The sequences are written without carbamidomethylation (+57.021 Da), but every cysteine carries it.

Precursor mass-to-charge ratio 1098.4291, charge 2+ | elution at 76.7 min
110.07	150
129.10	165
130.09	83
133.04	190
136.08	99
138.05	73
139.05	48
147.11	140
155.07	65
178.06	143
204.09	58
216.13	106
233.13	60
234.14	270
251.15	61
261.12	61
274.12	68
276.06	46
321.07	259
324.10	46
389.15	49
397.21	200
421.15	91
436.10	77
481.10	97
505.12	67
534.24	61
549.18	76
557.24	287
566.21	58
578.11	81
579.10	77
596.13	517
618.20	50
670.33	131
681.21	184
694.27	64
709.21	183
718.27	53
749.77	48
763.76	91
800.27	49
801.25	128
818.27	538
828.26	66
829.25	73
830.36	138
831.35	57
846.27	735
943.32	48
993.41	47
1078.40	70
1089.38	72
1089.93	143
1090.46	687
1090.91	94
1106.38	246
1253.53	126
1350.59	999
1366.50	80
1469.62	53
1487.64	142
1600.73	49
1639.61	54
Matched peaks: 110.07 (immonium H), 129.10 (y1-H2O), 130.09 (y1-NH3), 133.04 (a1), 136.08 (immonium Y), 147.11 (y1), 216.13 (y2-H2O), 233.13 (internal-PY-CO), 234.14 (y2), 251.15 (internal-LH), 261.12 (internal-PY), 274.12 (internal-CL), 276.06 (internal-CD), 321.07 (b2), 324.10 (internal-YC), 389.15 (internal-CDL), 397.21 (y3), 421.15 (internal-PYC), 436.10 (internal-CCD), 481.10 (b3), 534.24 (internal-PYCL), 549.18 (internal-CCDL), 557.24 (y4), 578.11 (b4-H2O), 596.13 (b4), 670.33 (y5), 681.21 (a5), 694.27 (internal-PYCLC), 709.21 (b5), 763.76 (b11^2+), 818.27 (a6), 828.26 (b6-H2O), 846.27 (b6), 943.32 (b7), 993.41 (y7), 1090.46 (y8), 1106.38 (b8), 1253.53 (y9), 1350.59 (y10), 1366.50 (b10), 1469.62 (y11-H2O), 1487.64 (y11), 1600.73 (y12), 1639.61 (b12)
Possible identities:
  CCCDLHPYPYCLCYSK (prob. 99%)
PTMs: only the fixed ones; Monoisotopic mass: 2194.8403 Da; Precursor mass error: +1.5 ppm; Protein match: Outer dense fiber protein 1 (ODF1, Q14990); Protein positions: 45-60; Taxon: Homo sapiens; Residues the ladder does not order: none

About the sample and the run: This sample is of Homo sapiens origin. Sample conditions: material: ejaculated spermatozoa. The peptide ions were fragmented by HCD.